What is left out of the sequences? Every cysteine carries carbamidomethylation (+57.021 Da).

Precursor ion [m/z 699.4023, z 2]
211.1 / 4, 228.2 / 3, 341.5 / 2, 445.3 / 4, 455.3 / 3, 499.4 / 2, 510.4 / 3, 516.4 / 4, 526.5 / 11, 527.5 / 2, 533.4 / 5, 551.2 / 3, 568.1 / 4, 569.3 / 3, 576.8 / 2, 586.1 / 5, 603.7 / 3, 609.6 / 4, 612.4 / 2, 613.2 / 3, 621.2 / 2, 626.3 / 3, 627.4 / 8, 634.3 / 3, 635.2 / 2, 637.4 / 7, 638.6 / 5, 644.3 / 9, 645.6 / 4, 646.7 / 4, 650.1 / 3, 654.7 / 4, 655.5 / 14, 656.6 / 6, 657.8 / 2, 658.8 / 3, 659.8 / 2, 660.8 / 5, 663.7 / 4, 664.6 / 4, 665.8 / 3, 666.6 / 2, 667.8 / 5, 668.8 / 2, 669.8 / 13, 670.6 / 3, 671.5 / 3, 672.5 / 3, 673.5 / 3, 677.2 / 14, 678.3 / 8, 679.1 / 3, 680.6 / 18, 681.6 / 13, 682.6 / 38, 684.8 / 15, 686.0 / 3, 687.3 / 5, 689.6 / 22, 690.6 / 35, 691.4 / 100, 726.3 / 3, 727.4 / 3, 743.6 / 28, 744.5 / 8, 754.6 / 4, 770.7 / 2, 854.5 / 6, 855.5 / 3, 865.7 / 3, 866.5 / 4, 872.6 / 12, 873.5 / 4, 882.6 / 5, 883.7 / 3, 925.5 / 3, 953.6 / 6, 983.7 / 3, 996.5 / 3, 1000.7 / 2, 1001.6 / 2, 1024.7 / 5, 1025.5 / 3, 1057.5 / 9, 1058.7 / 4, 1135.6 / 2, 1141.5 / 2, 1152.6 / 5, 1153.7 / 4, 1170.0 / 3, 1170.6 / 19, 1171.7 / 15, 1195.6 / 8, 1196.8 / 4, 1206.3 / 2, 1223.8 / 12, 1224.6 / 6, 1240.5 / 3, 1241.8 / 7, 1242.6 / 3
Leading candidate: ARLGKEVQAAQAR, probability 99%
Molecular formula: C58H104N22O18
Theoretical neutral mass: 1396.7899 Da
Precursor mass error: +0.1 ppm
Share of listed intensity explained: 48%
Cleavages seen: 10 of 12
Protein: Apolipoprotein E (Apoe, P08226)
Residues: 101-113
Taxon: Mus musculus
Order not fixed by the main ion series: A1-R2, Q11-A12
Marked peaks: 691.4: prec-NH3++ | 690.6: prec-H2O++ | 743.6: y(7)+ | 1170.6: y(11)+ | 1171.7: y(11)+ isotope | 655.5: b(6)+ | 872.6: y(8)+ | 1223.8: b(12)+ | 526.5: b(5)+ | 644.3: y(6)+ | 1057.5: y(10)+ | 627.4: y(6)-NH3+ or a(6)+ | 744.5: y(7)+ isotope | 637.4: b(6)-H2O+ | 953.6: b(9)+ | 656.6: b(6)+ isotope | 882.6: b(8)+ | 1024.7: b(10)+ | 516.4: y(5)+ | 873.5: y(8)+ isotope | 754.6: b(7)+ | 445.3: y(4)+ | 1058.7: y(10)+ isotope | 883.7: b(8)+ isotope | 1000.7: y(9)+ | 527.5: b(5)+ isotope

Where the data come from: The biological source of the sample is Mus musculus. Cleaved with trypsin. The instrument was LTQ Orbitrap. Fragment masses are of low resolution, good to about 0.5 m/z.